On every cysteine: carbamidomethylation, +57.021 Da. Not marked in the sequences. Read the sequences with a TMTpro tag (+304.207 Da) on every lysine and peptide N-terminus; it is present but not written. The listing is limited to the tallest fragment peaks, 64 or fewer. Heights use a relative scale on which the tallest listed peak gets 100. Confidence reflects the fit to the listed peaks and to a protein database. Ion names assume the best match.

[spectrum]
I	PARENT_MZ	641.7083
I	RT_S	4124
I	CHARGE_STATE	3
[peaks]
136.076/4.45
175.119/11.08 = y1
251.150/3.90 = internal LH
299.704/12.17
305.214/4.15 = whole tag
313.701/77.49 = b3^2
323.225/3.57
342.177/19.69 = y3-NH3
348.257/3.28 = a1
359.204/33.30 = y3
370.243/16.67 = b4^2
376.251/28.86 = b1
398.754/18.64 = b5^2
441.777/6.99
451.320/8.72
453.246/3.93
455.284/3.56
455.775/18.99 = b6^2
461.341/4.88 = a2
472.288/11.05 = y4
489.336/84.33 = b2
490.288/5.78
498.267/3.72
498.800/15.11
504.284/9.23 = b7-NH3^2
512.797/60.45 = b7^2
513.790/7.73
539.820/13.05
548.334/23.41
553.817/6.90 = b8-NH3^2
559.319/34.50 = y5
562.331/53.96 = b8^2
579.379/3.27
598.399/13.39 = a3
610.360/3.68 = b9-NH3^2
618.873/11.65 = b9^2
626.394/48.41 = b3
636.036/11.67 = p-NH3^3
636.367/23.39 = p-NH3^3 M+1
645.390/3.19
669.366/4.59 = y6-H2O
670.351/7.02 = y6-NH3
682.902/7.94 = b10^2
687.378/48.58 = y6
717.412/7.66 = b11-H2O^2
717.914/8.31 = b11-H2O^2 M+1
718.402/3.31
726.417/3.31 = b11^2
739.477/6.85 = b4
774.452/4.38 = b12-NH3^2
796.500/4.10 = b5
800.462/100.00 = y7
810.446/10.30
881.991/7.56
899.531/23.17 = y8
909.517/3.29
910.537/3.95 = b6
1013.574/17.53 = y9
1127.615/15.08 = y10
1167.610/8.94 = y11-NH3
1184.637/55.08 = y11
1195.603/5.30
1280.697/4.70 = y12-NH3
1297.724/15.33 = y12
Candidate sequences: {"ALHLGNNVLQSLPSR": 0.99}
Elemental formula: C78[13C]7H144N24[15N]2O24
Precursor mass error: +0.4 ppm
Explained intensity: 87%
Cleavages seen: 13 of 14
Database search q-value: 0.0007
Protein: Volume-regulated anion channel subunit LRRC8A (Lrrc8a, Q80WG5)
Location: 735-749
Organism: Mus musculus
Precursor neutral mass: 1922.103 Da

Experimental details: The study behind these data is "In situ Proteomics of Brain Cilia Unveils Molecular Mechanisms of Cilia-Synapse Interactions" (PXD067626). The sample material stems from Mus musculus. Proximity biotinylation with an Arl13b-TurboID knock-in mouse was used to map the proteome of primary cilia in brain and compare it with kidney cilia. Streptavidin-enriched biotinylated proteins from TurboID and control tissues were quantified by multiplexed TMTpro proteomics after high-pH fractionation. Sample conditions: extract: streptavidin-enriched biotinylated proteins; fraction: fraction 11. For digestion, trypsin was used. The fragmentation method was HCD.